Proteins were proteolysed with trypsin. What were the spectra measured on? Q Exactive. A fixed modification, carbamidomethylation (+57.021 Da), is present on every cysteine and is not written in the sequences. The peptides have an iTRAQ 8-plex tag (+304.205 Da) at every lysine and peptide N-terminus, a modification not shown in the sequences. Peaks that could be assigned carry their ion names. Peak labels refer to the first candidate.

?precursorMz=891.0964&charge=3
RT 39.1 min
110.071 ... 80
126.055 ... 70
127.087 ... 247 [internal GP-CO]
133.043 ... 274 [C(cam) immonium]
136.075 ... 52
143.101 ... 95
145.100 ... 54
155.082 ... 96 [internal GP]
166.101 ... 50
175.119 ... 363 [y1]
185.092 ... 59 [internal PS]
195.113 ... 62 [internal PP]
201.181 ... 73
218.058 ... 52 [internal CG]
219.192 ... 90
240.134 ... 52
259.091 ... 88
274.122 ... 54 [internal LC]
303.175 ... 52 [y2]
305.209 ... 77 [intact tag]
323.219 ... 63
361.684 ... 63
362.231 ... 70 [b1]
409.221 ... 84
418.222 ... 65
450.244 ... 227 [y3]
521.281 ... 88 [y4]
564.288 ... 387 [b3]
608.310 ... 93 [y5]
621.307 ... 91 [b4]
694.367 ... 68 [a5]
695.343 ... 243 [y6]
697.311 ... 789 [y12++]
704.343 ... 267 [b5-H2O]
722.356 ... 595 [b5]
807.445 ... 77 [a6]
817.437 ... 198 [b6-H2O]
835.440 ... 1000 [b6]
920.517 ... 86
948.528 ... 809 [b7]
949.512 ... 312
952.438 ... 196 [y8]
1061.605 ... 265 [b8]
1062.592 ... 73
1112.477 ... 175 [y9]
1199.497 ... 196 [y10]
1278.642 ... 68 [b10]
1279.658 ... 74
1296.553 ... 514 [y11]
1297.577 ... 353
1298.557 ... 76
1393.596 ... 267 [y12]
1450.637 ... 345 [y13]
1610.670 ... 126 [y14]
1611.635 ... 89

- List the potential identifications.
  GSDGTLLLCGPPSCQESSAFQR
How sure: 0.99
Alternatives: none found

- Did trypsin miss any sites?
  Zero.